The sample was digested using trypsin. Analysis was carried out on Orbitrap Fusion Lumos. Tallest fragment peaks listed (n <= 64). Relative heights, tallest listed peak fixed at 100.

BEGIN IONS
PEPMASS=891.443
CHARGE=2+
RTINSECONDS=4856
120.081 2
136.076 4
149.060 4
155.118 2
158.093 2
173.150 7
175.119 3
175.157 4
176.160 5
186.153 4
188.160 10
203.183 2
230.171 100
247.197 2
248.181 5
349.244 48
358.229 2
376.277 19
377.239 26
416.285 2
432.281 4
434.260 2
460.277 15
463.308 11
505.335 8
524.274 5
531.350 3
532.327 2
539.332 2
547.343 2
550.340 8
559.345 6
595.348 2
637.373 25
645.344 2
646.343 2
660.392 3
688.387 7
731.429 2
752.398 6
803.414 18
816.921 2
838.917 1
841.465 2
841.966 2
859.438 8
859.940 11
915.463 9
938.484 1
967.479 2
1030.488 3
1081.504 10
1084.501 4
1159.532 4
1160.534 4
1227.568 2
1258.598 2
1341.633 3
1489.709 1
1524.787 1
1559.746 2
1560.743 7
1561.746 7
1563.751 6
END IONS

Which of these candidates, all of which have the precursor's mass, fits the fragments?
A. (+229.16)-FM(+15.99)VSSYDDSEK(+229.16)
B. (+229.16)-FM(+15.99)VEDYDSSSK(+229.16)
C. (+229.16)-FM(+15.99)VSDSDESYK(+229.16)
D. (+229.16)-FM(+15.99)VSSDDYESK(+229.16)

Chosen: B ((+229.16)-FM(+15.99)VEDYDSSSK(+229.16)). Matched b and y ions: 5 for A, 9 for B, 6 for C and 6 for D.

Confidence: near certain
Interpreted peaks: 376.277: y1 | 463.308: y2 | 550.340: y3 | 637.373: y4 | 915.463: y6 | 1159.532: y8 | 1258.598: y9 | 377.239: b1 | 524.274: b2 | 532.327: y3-H2O | 1341.633: y10-CH4SO | 460.277: b2-CH4SO | 559.345: b3-CH4SO | 688.387: b4-CH4SO | 803.414: b5-CH4SO | 1081.504: b7-CH4SO | 349.244: a1 | 595.348: a3 | 859.438: parent-CH4SO^2 | 120.081: imm(F) | 136.076: imm(Y) | 230.171: whole tag | 859.940: parent-CH4SO^2 M+1 | 1160.534: y8 M+1